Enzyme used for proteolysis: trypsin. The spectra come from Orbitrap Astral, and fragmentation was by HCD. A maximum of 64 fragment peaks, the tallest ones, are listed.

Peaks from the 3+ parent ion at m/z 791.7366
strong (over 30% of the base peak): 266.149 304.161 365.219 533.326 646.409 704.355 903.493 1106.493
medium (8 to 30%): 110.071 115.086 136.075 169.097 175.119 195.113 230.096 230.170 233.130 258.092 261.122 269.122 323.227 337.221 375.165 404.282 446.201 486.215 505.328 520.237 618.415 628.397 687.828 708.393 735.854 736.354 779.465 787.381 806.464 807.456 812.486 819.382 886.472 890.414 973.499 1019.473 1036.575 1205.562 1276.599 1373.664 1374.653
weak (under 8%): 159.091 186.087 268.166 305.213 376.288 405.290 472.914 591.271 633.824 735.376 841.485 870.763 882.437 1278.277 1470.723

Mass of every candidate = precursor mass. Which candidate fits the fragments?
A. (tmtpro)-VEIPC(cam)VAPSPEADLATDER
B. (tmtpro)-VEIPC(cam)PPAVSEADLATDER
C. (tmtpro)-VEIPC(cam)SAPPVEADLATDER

B fits best. The b and y ion matches total 14 for A, 18 for B and 14 for C.

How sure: 0.99
Matched peaks:
169.097 → PA internal
175.119 → y1
195.113 → PP internal
230.096 → PC(cam)-CO internal
258.092 → PC(cam) internal
266.149 → PPA internal
268.166 → PAV internal
304.161 → y2
305.213 → tag ion
365.219 → PPAV internal
376.288 → a1
404.282 → b1
505.328 → a2
520.237 → y4
533.326 → b2
591.271 → y5
618.415 → a3
628.397 → b3-H2O
646.409 → b3
704.355 → y6
735.854 → y14++
736.354 → y14++ iso1
819.382 → y7
890.414 → y8
903.493 → b5
1019.473 → y9
1106.493 → y10
1205.562 → y11
1276.599 → y12
1373.664 → y13
1470.723 → y14